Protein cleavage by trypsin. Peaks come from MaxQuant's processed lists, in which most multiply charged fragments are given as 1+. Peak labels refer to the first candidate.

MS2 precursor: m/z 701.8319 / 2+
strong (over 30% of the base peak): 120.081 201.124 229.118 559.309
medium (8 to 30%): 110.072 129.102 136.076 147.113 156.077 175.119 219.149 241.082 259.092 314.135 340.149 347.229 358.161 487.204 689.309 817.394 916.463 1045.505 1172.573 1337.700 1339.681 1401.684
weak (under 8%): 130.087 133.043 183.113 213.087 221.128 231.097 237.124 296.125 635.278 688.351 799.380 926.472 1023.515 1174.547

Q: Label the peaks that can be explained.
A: 147.113 [y1+ +K], 347.229 [y3+ +TV], 559.309 [y5+ +PD], 688.351 [y6+ +E], 817.394 [y7+ +E], 916.463 [y8+ +V], 1045.505 [y9+ +E], 1174.547 [y10+ +E], 229.118 [b2+ +DI], 358.161 [b3+ +E], 487.204 [b4+ +E], 129.102 [y1-H2O+], 130.087 [y1-NH3+], 799.380 [y7-H2O+], 340.149 [b3-H2O+], 201.124 [a2+], 213.087 [internal PD], 231.097 [internal EE-CO], 241.082 [internal EE-H2O], 259.092 [internal EE], 296.125 [internal PDT-H2O], 314.135 [internal PDT]

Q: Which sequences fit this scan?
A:
#1 DIEEVEEPDTVK | 99%